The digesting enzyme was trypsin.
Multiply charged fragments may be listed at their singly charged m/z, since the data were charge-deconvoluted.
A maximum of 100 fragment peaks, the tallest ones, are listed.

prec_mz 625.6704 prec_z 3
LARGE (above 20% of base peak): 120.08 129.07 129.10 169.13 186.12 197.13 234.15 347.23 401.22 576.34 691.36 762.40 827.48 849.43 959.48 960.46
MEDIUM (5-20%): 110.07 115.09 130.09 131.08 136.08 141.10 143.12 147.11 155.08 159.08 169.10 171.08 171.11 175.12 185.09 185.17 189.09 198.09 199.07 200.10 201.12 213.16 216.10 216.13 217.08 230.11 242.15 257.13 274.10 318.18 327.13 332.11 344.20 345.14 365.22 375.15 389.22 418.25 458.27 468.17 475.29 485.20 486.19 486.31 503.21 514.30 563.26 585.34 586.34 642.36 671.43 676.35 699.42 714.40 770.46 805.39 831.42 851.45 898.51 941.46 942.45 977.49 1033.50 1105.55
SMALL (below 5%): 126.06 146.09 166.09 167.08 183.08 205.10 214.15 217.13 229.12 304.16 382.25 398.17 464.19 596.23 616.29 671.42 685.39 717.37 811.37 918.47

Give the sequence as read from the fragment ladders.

The precursor ion at m/z 625.6704 carries charge 3+, so its neutral mass is 1873.989 Da.

The y series is read from the C-terminus and starts from water plus a proton (19.018):
y1 147.11: +128.09 = K
y2 234.15: +87.04 = S
y3 347.23: +113.08 = L/I
y4 475.29: +128.06 = Q
y5 576.34: +101.05 = T
y6 691.36: +115.02 = D
y7 762.40: +71.04 = A
y8 849.43: +87.03 = S
y9 977.49: +128.06 = Q
y(n) 1105.55: +128.06 = a gap, perhaps Q, or A + G
Gap between the last y ion and the whole peptide (MH+): 769.45 = a gap that this step does not resolve

b ions: N-terminus first, starting mass one proton (1.007):
b2 186.12: +185.11 = a gap, perhaps G + K
b4 382.25: +196.13 = a gap, perhaps P + V
b6 586.34: +204.09 = a gap, perhaps F + G
b7 699.42: +113.08 = L/I
b8 770.46: +71.04 = A
b9 827.48: +57.02 = G
b10 898.51: +71.03 = A

Result: [185.11][196.13][204.09]LAGAQSADTQLSK, incomplete where a mass is shown. Any L could be I.

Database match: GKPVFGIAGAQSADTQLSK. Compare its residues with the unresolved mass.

Gap 185.11 -> GK (185.116)
Gap 196.13 -> PV (196.121)
Gap 204.09 -> FG (204.090)
Whole peptide: calculated 1873.990 Da, measured 1873.989.

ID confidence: confident, 99%
Annotation:
| m/z | ion |
|---|---|
| 147.11 | y1 +K |
| 234.15 | y2 +S |
| 347.23 | y3 +L |
| 475.29 | y4 +Q |
| 576.34 | y5 +T |
| 691.36 | y6 +D |
| 762.40 | y7 +A |
| 849.43 | y8 +S |
| 977.49 | y9 +Q |
| 1105.55 | y11 +GA |
| 186.12 | b2 +GK |
| 382.25 | b4 +PV |
| 586.34 | b6 +FG |
| 699.42 | b7 +I |
| 770.46 | b8 +A |
| 827.48 | b9 +G |
| 898.51 | b10 +A |
| 129.10 | y1-H2O |
| 130.09 | y1-NH3 |
| 216.13 | y2-H2O |
| 831.42 | y8-H2O |
| 959.48 | y9-H2O |
| 960.46 | y9-NH3 |
| 169.10 | b2-NH3 |
| 365.22 | b4-NH3 |
| 671.43 | a7 |
| 200.10 | int(AGA) |
| 242.15 | int(GIA) |
| 257.13 | int(GAQ) |
| 274.10 | int(SAD) |
| 304.16 | int(VFG) |
| 318.18 | int(FGI) |
| 327.13 | int(DTQ-H2O) |
| 344.20 | int(PVF) |
| 345.14 | int(DTQ) |
| 375.15 | int(SADT) |
| 389.22 | int(FGIA) |
| 401.22 | int(PVFG) |
| 514.30 | int(PVFGI) |
| 585.34 | int(PVFGIA) |
| 120.08 | imm F |